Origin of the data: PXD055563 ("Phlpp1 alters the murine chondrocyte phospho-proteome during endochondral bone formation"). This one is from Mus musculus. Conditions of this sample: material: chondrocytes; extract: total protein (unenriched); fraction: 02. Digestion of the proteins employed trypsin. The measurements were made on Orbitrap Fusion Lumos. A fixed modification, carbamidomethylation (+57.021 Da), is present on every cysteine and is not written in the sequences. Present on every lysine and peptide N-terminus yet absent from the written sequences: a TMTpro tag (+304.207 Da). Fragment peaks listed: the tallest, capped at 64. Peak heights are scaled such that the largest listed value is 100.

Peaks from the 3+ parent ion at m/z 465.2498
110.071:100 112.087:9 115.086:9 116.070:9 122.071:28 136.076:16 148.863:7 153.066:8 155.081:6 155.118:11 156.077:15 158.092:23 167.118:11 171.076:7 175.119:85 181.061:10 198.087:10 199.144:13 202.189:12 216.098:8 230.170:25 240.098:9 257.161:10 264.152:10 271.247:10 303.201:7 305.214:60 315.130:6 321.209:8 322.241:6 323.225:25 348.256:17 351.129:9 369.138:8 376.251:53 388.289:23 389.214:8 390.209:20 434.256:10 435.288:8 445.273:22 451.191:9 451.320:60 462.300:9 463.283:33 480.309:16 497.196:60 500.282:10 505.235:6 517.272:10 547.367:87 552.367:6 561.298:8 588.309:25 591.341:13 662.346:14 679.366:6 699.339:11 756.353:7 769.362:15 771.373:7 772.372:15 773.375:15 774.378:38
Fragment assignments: {"175.119": "y1 +R", "389.214": "y3 +DV", "517.272": "y4 +Q", "588.309": "y5 +A", "376.251": "b1 +A", "463.283": "b2 +S", "591.341": "b3 +Q", "158.092": "y1-17", "257.161": "y2-17", "699.339": "y6-17", "445.273": "b2-18", "348.256": "a1", "435.288": "a2", "315.130": "AQD internal", "112.087": "immonium R-17", "305.214": "whole tag"}
Sequence: ASQSQAQDVR - 0.99
Elemental formula: C50[13C]7H97N17[15N]2O21
Calculated mass: 1392.7282 Da
Share of listed intensity explained: 32%
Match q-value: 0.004
Source protein: Isocitrate dehydrogenase [NAD] subunit, mitochondrial (Idh3b, Q91VA7)
Neutral mass: 1392.728 Da
Peptide ends: one end was not made by the enzyme